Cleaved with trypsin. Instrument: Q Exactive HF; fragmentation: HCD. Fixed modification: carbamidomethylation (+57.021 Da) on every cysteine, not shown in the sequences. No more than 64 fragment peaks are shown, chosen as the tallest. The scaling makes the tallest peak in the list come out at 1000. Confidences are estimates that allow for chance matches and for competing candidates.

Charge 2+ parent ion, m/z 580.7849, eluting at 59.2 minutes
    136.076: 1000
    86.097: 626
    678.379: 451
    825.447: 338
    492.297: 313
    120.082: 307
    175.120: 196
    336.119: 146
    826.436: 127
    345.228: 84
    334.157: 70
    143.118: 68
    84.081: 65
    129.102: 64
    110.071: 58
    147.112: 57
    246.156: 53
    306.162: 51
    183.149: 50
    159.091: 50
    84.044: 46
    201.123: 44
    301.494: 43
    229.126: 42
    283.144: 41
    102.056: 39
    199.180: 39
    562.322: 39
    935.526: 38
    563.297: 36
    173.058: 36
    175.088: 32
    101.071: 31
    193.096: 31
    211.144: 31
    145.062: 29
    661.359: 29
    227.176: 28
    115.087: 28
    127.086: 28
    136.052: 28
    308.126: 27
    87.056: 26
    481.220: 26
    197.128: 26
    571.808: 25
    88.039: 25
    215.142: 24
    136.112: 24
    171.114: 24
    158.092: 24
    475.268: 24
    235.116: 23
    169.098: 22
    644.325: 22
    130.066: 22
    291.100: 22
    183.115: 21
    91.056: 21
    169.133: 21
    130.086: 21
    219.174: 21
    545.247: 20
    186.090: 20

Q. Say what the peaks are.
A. 88.039: a1, 120.082: imm F, 136.076: imm Y, 143.118: internal VA-CO, 145.062: a2, 158.092: y1-NH3, 159.091: imm W, 171.114: internal VA, 173.058: b2, 175.120: y1, 246.156: y2, 306.162: internal FW-CO, 308.126: a3, 334.157: internal FW, 336.119: b3, 345.228: y3, 475.268: y4-NH3, 492.297: y4, 661.359: y5-NH3, 678.379: y5, 825.447: y6

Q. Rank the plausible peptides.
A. DGYFWFVAR
Chance of being right: 0.99
Other contenders: none